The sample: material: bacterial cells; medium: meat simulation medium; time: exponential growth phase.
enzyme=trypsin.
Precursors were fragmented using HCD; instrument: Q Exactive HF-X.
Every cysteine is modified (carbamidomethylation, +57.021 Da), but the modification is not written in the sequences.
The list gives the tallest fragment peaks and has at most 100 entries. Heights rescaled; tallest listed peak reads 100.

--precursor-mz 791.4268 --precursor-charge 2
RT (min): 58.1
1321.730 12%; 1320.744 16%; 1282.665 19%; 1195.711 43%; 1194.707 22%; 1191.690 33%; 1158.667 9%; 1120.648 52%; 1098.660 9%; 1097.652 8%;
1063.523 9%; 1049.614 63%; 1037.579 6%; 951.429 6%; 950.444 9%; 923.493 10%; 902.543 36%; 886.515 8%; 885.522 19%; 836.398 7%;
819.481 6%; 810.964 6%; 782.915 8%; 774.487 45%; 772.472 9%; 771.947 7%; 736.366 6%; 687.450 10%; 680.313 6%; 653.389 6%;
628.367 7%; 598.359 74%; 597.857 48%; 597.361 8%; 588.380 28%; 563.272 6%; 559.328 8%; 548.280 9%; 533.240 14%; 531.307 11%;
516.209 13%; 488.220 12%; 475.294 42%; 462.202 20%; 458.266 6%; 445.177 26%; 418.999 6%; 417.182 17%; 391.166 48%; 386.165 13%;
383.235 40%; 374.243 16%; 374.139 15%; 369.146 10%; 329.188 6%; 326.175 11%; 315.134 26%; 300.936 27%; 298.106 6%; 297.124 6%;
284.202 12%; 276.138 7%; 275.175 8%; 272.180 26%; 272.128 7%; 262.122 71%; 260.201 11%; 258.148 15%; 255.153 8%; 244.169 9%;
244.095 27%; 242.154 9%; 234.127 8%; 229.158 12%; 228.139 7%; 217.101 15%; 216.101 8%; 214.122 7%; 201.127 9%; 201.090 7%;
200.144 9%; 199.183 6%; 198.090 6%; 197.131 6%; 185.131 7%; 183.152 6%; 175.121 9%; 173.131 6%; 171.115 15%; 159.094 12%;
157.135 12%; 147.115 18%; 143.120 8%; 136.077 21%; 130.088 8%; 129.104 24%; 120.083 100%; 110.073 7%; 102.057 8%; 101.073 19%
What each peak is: y1 147.115, y2 260.201, y3 374.243, y4 475.294, y5 588.380, y6 687.450, y7 774.487, y8 902.543, y9 1049.614, y10 1120.648, y11 1191.690, y12 1320.744, b2 262.122, b3 391.166, b4 462.202, b5 533.240, b6 680.313, y1-H2O 129.104, y1-NH3 130.088, y4-NH3 458.266, y8-NH3 885.522, b3-NH3 374.139, b4-NH3 445.177, a2 234.127, precursor-NH3^2+ 782.915, internal-QS-H2O 198.090, internal-NL-CO 200.144, internal-EA 201.090, internal-QS 216.101, internal-NL 228.139, internal-NE 244.095, internal-EAA 272.128, internal-FQ 276.138, internal-NEA-H2O 297.124, internal-NEA 315.134, internal-ITN 329.188, immonium Q 101.073, immonium E 102.057, immonium F 120.083
Call: FNEAAFQSVITNLK
Confidence: 99%
Modifications: none | Error: +12.1 ppm | Intensity explained: 53% | Bond coverage: 12 of 13 | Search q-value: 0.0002 | Source protein: YfhO family protein (RAK27_06295, A0AAW9K4G4) | Protein positions: 806-819 | Order not shown by the fragments: F1-N2